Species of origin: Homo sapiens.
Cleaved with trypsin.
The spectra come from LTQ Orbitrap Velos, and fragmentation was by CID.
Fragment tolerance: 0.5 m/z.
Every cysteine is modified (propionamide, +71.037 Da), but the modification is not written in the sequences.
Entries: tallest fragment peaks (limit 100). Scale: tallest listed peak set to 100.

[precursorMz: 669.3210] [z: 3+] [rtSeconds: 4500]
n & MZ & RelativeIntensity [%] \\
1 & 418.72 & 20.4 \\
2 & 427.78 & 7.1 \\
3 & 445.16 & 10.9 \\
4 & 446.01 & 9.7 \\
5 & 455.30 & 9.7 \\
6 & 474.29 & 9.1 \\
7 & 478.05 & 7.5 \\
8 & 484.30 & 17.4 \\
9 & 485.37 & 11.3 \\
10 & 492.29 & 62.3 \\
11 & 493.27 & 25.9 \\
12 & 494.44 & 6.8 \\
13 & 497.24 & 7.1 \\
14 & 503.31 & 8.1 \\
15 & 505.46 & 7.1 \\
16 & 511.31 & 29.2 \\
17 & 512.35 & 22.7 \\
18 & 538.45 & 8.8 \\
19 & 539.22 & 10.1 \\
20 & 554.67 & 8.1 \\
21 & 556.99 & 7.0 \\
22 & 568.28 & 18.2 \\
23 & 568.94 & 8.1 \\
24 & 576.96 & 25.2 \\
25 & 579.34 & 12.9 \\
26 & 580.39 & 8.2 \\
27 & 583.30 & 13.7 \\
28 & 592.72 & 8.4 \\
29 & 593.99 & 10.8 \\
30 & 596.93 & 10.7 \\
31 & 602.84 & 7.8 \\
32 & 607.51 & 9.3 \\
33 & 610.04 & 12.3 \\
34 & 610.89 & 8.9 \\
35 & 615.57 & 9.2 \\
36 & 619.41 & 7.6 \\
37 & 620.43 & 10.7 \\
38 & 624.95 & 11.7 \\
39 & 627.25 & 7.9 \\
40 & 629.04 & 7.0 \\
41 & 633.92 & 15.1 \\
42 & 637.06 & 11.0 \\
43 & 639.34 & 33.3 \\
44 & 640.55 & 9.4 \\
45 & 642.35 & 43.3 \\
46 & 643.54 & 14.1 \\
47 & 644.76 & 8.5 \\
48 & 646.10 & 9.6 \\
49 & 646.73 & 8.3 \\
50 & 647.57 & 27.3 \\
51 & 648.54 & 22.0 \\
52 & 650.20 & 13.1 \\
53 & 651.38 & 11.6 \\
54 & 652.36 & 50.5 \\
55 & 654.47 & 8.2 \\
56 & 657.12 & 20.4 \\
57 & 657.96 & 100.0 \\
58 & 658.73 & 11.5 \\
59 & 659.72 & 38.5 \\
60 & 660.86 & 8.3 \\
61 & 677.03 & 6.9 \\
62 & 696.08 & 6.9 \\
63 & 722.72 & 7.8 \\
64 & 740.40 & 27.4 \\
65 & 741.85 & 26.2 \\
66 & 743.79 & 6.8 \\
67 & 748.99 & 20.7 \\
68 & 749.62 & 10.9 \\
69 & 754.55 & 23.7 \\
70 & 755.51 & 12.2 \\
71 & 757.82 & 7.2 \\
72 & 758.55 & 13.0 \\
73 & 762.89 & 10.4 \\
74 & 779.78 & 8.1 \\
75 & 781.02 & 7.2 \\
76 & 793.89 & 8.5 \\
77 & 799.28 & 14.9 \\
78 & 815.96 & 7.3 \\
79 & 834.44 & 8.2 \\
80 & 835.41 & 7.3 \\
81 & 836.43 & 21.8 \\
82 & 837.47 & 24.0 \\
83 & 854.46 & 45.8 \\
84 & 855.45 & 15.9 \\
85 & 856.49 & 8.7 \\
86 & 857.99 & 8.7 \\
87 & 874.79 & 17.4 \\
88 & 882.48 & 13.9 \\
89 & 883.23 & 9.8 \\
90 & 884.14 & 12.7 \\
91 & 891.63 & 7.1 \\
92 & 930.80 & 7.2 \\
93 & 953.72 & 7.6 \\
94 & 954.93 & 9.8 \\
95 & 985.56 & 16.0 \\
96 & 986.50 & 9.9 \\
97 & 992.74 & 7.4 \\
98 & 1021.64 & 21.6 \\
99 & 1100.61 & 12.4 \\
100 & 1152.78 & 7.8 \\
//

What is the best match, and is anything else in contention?
LKQM[Oxidation]FGNADMNTFPTFK [99%]

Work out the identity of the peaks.
427.78 y7 2+
474.29 y4-H2O
492.29 y4
511.31 b9 2+
576.96 b10 2+
633.92 b11 2+
639.34 y5
740.40 y6
757.82 b13 2+
836.43 y7-H2O
854.46 y7
855.45 y7 isotope
985.56 y8
986.50 y8 isotope

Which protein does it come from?
ATP synthase peripheral stalk subunit F6, mitochondrial (ATP5PF, P18859), residues 78 to 94.